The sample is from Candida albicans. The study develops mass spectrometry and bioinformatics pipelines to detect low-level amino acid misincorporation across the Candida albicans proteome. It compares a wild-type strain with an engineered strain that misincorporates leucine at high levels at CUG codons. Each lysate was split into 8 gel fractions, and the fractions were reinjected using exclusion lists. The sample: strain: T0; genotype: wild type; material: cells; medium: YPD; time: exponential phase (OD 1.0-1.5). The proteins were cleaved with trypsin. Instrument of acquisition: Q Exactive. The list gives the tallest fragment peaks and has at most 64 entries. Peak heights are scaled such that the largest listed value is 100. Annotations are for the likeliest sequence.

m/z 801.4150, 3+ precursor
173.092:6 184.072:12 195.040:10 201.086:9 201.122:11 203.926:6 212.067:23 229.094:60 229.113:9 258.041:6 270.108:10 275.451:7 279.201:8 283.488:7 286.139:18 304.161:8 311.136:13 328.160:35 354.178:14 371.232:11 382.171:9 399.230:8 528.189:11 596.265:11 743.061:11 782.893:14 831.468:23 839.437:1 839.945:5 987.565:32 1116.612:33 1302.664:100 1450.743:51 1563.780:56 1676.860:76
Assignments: y2 +ER 304.161, y7 831.468, y9 +GV 987.565, y10 +E 1116.612, y12 +GE 1302.664, y14 +NF 1563.780, y15 +I 1676.860, b2 +NN 229.094, b3 +V 328.160, y3-H2O 399.230, b2-NH3 212.067, b3-NH3 311.136, b4-NH3 382.171, b6-NH3 596.265, int TA 173.092, int AVD 286.139
Sequence: NNVAVDIINFGEEGVNTAKLER
Match confidence: good
Lower-ranked matches: n/a
Molecular formula: C103H168N30O36 | Calculated mass: 2401.2238 Da | Mass error: -0.2 ppm | Share of listed intensity explained: 71% | Bonds covered: 9 of 21 | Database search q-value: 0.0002 | Taxon: Candida albicans | Order taken from the database: A4-I7, N9-F10, G11-E12, G14-V15, N16-L20, E21-R22